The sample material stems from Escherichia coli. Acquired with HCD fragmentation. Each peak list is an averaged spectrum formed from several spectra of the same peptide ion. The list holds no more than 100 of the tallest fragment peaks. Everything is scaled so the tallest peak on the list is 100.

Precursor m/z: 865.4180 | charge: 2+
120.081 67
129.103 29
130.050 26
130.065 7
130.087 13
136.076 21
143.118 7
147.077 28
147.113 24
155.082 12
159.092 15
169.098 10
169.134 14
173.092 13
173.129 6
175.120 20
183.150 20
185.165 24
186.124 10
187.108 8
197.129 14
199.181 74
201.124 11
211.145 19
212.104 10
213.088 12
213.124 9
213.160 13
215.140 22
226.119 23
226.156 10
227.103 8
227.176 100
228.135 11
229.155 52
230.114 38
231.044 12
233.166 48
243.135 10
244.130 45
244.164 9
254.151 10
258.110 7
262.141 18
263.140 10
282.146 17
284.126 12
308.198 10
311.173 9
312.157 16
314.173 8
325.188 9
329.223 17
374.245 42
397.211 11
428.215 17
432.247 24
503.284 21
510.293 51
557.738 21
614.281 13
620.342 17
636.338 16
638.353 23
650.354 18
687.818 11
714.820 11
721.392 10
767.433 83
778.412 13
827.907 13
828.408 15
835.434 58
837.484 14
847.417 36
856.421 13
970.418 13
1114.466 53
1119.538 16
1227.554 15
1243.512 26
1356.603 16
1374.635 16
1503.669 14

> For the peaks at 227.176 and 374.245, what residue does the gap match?
The peaks are 147.069 apart, matching phenylalanine (F) with residue mass 147.068.

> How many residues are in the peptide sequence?
14 amino acid residues.

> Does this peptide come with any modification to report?
Yes, the following: glutathionylation on C5.

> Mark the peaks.
y1 at 147.113, y2 at 262.141, y4 at 432.247, y5 at 503.284, y6 at 650.354, y7 at 721.392, y8 at 778.412, y9 at 835.434, y10 at 1243.512, y11 at 1356.603, y12 at 1503.669, b2 at 227.176, b3 at 374.245, b9 at 1227.554, y1-H2O at 129.103, y1-NH3 at 130.087, y2-H2O at 244.130, a2 at 199.181, parent-H2O²⁺ at 856.421, immonium F at 120.081

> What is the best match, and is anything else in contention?
ILFIC[Glutathione]GGAFAGLDK (confidence 99%)

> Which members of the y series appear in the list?
y1, y2, y4, y5, y6, y7, y8, y9, y10, y11 and y12.

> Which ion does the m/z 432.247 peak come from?
Ion: y4. m/z: 432.247. Corresponds to the last 4 residues (GLDK), charge 1+.

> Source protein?
ATP-dependent Clp protease ATP-binding subunit ClpX (clpX, P0A6H1), residues 243 to 256.

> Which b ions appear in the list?
b2, b3 and b9.